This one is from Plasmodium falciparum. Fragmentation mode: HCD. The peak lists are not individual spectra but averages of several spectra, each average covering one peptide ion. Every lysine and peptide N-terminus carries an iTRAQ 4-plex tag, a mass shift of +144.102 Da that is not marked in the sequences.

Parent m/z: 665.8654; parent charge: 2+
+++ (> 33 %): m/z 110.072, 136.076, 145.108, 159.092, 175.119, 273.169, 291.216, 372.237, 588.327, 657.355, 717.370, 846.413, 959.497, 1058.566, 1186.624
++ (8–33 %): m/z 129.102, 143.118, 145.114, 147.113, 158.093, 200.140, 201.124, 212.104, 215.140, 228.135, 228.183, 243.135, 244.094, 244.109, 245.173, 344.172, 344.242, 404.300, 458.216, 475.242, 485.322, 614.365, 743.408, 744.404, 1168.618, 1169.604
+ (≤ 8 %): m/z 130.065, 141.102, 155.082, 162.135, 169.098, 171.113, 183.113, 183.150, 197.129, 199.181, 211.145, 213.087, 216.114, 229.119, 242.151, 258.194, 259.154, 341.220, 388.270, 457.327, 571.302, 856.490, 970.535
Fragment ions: internal LG-CO (143.118) | intact tag (145.108) | y1-NH3 (158.093) | W immonium (159.092) | internal LG (171.113) | y1 (175.119) | internal IE-CO (215.140) | internal GW-CO (216.114) | internal LGG (228.135) | internal IE (243.135) | internal GW (244.109) | a1 (245.173) | b1 (273.169) | y2-NH3 (344.172) | a2 (344.242) | b2 (372.237) | a3 (457.327) | y4-NH3 (458.216) | y4 (475.242) | b3 (485.322) | y5-NH3 (571.302) | y5 (588.327) | b4 (614.365) | parent-NH3^2 (657.355) | y6 (717.370) | b5 (743.408) | y7 (846.413) | b6 (856.490) | y8 (959.497) | b8 (970.535) | y9 (1058.566)
Best candidate: QVIEELGGWR
Probability correct: 99%
Explained intensity: 59%